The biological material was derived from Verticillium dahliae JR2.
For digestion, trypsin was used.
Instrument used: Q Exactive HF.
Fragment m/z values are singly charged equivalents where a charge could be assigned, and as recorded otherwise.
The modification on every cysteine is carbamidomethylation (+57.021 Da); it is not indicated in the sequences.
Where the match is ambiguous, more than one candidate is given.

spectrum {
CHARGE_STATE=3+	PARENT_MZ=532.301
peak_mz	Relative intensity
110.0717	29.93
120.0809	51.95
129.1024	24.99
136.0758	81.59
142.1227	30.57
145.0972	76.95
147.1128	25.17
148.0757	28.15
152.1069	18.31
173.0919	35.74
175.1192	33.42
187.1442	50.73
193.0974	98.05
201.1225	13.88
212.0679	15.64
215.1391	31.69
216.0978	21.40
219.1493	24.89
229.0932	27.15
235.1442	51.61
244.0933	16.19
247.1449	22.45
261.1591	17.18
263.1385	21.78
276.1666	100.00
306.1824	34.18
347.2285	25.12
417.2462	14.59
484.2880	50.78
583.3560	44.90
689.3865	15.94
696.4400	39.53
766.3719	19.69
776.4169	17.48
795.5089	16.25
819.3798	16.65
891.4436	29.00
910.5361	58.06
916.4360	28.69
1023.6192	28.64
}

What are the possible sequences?
LTNNEIDVIVHSLK
Estimated confidence: 0.99

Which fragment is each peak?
{"110.0717": "imm H", "129.1024": "y1-H2O", "147.1128": "y1", "187.1442": "a2", "215.1391": "b2", "347.2285": "y3", "484.2880": "y4", "583.3560": "y5", "696.4400": "y6", "795.5089": "y7", "910.5361": "y8", "1023.6192": "y9"}

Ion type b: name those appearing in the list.
b2.